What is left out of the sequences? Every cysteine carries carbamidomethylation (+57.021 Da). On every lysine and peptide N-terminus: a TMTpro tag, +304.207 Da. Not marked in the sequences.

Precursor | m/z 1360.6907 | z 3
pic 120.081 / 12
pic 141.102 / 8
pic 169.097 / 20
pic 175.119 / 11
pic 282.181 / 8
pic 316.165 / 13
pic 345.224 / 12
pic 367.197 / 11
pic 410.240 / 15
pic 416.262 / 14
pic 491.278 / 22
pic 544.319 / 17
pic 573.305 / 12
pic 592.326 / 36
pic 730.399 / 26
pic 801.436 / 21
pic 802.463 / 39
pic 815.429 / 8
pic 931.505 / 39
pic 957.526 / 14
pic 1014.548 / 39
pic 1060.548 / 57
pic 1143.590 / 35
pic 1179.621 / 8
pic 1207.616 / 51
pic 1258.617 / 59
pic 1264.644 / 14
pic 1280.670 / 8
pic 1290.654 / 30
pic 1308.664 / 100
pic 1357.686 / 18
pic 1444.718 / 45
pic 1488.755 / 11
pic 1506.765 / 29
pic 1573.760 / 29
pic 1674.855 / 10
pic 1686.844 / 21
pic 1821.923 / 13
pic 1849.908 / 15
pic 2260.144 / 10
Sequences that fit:
1) ADTPIEEFTPTPAFPALQYLESVDEGGVAWQAGLR (99%)
Formula: C180[13C]7H280N42[15N]2O58; Precursor mass error: +0.3 ppm; Bonds covered: 25 of 34; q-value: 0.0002; From protein: SH3 and multiple ankyrin repeat domains protein 2 (Shank2, Q9QX74); Residues: 268-302; Organism: Rattus norvegicus; Observed mass: 4079.050 Da; Stretches of unproven order: A1-D2, P4-I5, P10-T11, P12-A13, P15-Q18, G27-V28, G33-L34
Fragment ions: 175.119 (y1); 345.224 (y3); 416.262 (y4); 544.319 (y5); 730.399 (y6); 801.436 (y7); 957.526 (y9); 1014.548 (y10); 1143.590 (y11); 1258.617 (y12); 1357.686 (y13); 1444.718 (y14); 1573.760 (y15); 1686.844 (y16); 1849.908 (y17); 491.278 (b2); 592.326 (b3); 802.463 (b5); 931.505 (b6); 1060.548 (b7); 1207.616 (b8); 1308.664 (b9); 1506.765 (b11); 1674.855 (b13); 1821.923 (b14); 1290.654 (b9-H2O); 1488.755 (b11-H2O); 1179.621 (a8); 1280.670 (a9); 141.102 (int(PA-CO)); 169.097 (int(PA)); 282.181 (int(PAL)); 316.165 (int(PAF)); 367.197 (int(PTPA)); 410.240 (int(PALQ)); 573.305 (int(PALQY)); 120.081 (F immonium)

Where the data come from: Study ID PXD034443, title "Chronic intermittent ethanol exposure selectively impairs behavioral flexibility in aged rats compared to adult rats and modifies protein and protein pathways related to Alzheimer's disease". The sample comes from Rattus norvegicus. Recorded for this sample: material: hippocampus; time: aged (70 weeks old at start); tmt mix: ethanol gavage and water gavage rats; fraction: 21. Enzyme: trypsin. For these measurements the instrument was Q Exactive HF.